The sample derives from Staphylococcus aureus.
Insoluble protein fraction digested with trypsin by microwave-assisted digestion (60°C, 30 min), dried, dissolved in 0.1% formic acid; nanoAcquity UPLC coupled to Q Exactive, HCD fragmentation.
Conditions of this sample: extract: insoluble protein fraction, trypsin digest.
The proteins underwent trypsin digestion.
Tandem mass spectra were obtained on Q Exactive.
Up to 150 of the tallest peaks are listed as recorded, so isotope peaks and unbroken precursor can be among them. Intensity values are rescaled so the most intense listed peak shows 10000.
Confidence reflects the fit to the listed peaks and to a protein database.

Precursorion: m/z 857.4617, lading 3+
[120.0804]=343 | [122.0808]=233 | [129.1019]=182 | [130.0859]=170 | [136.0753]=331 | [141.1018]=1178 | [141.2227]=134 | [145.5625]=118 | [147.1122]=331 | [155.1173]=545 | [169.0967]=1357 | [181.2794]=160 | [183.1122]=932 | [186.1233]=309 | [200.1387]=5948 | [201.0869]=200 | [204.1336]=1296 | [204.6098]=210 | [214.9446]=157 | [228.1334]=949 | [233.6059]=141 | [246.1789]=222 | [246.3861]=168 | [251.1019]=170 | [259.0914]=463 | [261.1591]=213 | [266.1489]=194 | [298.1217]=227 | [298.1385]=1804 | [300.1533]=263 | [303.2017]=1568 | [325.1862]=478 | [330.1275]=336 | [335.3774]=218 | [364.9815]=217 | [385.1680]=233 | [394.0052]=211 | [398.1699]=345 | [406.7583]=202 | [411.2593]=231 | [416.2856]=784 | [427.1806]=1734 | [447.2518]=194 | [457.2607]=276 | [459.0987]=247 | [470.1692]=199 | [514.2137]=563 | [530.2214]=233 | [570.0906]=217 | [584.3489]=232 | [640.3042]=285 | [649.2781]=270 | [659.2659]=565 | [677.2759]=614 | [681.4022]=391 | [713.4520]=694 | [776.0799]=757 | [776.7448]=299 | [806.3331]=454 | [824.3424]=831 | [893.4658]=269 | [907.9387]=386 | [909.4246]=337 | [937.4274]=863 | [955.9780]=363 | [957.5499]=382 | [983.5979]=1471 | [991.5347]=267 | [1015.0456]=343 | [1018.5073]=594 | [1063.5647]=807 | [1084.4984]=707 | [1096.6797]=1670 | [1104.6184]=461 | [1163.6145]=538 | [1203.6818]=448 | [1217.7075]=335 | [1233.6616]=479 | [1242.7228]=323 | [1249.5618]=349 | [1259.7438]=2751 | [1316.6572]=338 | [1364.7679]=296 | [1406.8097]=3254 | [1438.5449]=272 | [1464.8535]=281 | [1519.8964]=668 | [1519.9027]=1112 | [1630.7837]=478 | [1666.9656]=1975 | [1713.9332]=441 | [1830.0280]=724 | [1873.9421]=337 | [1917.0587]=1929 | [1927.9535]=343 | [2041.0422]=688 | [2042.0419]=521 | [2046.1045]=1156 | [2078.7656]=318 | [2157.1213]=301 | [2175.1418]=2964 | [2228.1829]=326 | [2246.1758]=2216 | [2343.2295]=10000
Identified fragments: 147.11 is y(1), 204.13 is y(2), 303.20 is y(3), 416.29 is y(4), 713.45 is y(7), 983.60 is y(9), 1096.68 is y(10), 1259.74 is y(11), 1406.81 is y(12), 1519.90 is y(13), 1666.97 is y(14), 1830.03 is y(15), 1917.06 is y(16), 2046.10 is y(17), 2175.14 is y(18), 2246.18 is y(19), 2343.23 is y(20), 228.13 is b(2), 325.19 is b(3), 129.10 is y(1)-18, 130.09 is y(1)-17, 186.12 is y(2)-18, 1242.72 is y(11)-17, 1015.05 is y(17)-17^2, 2157.12 is y(18)-18, 2228.18 is y(19)-18, 1163.61 is y(20)-17^2, 200.14 is a(2), 141.10 is internal PA-28, 169.10 is internal PA, 201.09 is internal AE, 251.10 is internal SY, 259.09 is internal EE, 261.16 is internal FL, 298.14 is internal PAE, 330.13 is internal AEE, 398.17 is internal SYF, 411.26 is internal PSII, 427.18 is internal PAEE, 514.21 is internal PAEES, 677.28 is internal PAEESY, 120.08 is immonium F, 136.08 is immonium Y
Peptide call: NLPAEESYFLFYINRPSIIVGK (confident)
Modified residues: none
Precursor error: +2.0 ppm
Share of listed intensity explained: 71%
Bond coverage: 17 of 21
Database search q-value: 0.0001
From protein: Lipoate--protein ligase 1 (SAV1028, A0A0H3JR16)
Position in protein: 25-46
Organism: Staphylococcus aureus
Order taken from the database: N1-L2, N14-R15, P16-I18